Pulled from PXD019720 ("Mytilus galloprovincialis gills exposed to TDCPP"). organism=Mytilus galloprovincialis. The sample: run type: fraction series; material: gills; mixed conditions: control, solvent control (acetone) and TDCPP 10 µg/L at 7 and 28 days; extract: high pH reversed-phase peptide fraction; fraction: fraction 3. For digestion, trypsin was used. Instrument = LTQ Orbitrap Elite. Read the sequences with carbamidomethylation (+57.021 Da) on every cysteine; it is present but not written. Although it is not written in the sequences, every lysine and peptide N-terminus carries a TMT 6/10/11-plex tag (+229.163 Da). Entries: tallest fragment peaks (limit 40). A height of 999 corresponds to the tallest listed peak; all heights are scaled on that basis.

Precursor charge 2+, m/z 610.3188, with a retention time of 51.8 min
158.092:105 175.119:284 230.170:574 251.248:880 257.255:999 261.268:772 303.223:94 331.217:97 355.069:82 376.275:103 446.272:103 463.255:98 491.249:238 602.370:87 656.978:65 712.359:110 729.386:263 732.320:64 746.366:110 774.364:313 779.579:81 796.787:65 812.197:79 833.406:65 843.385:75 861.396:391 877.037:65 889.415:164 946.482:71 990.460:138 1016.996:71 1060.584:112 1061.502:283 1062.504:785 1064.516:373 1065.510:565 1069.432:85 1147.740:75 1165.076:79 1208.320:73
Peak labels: 175.119 (y1), 446.272 (y4), 729.386 (y7), 889.415 (y8), 331.217 (b1), 491.249 (b2), 774.364 (b5), 861.396 (b6), 158.092 (y1-NH3), 712.359 (y7-NH3), 843.385 (b6-H2O), 303.223 (a1), 463.255 (a2), 746.366 (a5), 833.406 (a6), 230.170 (whole tag)
First choice: TCPGESLAR
Conf.: 99%
Molecular formula: C47[13C]4H87N14[15N]O17S
Monoisotopic mass: 1218.6230 Da
Intensity explained: 34%
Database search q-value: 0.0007
Protein match: Cytochrome P450, family 2, subfamily J (MGAL_10B006431, A0A8B6BHW6)
Protein positions: 442-450
Organism: Mytilus galloprovincialis
Measured neutral mass: 1218.623 Da
Residues whose order the peaks leave open: P3-E5, L7-A8